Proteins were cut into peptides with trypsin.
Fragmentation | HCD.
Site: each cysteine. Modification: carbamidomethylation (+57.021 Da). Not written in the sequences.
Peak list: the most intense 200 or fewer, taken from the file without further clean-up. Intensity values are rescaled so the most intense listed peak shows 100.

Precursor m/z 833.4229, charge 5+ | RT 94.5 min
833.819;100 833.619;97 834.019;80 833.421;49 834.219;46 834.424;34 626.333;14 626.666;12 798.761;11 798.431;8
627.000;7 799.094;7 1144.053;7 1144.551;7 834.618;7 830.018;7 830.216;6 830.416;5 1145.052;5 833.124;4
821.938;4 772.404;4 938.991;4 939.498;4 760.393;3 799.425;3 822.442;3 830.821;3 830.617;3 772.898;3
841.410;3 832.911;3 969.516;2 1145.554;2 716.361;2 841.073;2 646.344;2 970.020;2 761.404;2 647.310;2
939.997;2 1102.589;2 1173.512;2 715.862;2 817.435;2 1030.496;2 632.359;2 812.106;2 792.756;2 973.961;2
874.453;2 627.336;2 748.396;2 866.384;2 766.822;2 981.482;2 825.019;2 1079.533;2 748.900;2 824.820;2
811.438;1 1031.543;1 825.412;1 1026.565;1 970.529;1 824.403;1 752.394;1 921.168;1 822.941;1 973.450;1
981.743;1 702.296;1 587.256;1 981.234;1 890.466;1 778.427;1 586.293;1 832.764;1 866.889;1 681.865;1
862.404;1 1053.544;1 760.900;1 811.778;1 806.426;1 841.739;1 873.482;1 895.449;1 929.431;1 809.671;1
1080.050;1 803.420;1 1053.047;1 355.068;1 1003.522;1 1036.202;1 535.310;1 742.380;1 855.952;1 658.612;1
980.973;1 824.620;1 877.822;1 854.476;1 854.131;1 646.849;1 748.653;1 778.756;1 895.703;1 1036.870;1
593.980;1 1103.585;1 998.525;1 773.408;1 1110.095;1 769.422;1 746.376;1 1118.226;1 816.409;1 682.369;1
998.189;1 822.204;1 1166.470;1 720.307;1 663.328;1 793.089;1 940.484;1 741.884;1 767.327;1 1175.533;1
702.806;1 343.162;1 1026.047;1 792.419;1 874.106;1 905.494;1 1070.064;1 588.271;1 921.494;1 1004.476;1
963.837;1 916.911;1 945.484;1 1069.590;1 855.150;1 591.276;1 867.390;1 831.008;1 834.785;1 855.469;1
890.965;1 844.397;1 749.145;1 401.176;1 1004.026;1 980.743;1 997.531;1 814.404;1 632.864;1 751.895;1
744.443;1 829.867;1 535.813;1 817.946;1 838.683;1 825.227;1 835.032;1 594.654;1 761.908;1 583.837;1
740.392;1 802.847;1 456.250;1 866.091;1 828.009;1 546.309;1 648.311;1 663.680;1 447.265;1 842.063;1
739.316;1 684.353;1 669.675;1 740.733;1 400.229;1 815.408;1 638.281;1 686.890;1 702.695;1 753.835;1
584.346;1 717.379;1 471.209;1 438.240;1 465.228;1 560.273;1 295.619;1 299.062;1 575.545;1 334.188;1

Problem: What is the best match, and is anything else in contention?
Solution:
#1 RKDADVEDEDTEEAKTLIVEPHVIPNRGPYPYNQPK: 99%

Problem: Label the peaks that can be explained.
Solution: 746.376 is y6, 715.862 is y12 2+, 772.404 is y13 2+, 821.938 is y14 2+, 890.466 is y15 2+, 593.980 is y15 3+, 938.991 is y16 2+, 626.333 is y16 3+, 1003.522 is y17 2+, 1053.047 is y18 2+, 811.438 is y21 3+, 854.131 is y22 3+, 877.822 is y23 3+, 963.837 is y25 3+, 997.531 is y26 3+, 400.229 is b3, 586.293 is b5, 814.404 is b7, 929.431 is b8, 1173.512 is b10, 587.256 is b10 2+, 702.296 is b12 2+, 766.822 is b13 2+, 866.384 is b15 2+, 916.911 is b16 2+, 973.450 is b17 2+, 1079.533 is b19 2+, 1144.053 is b20 2+, 841.073 is b22 3+, 874.106 is b23 3+, 830.018 is parent-NH3 5+, 833.421 is parent 5+, 334.188 is internal-PHV, 626.666 is y16 3+ iso1, 627.000 is y16 3+ iso2, 627.336 is y16 3+ iso3, 716.361 is y12 2+ iso1, 767.327 is b13 2+ iso1, 811.778 is y21 3+ iso1, 812.106 is y21 3+ iso2, 815.408 is b7 iso1, 822.442 is y14 2+ iso1, 822.941 is y14 2+ iso2, 830.216 is parent-NH3 5+ iso1, 830.416 is parent-NH3 5+ iso2, 830.617 is parent-NH3 5+ iso3, 833.619 is parent 5+ iso1, 833.819 is parent 5+ iso2, 834.019 is parent 5+ iso3, 841.410 is b22 3+ iso1, 841.739 is b22 3+ iso2, 866.889 is b15 2+ iso1, 867.390 is b15 2+ iso2, 890.965 is y15 2+ iso1, 939.498 is y16 2+ iso1, 939.997 is y16 2+ iso2, 1004.026 is y17 2+ iso1, 1053.544 is y18 2+ iso1, 1144.551 is b20 2+ iso1, 1145.052 is b20 2+ iso2, 1145.554 is b20 2+ iso3

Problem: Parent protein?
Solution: RNA helicase aquarius (AQR, O60306), residues 761 to 796.

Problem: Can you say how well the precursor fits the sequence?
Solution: The theoretical value, m/z 833.4194, yields a relative error of +4.2 ppm.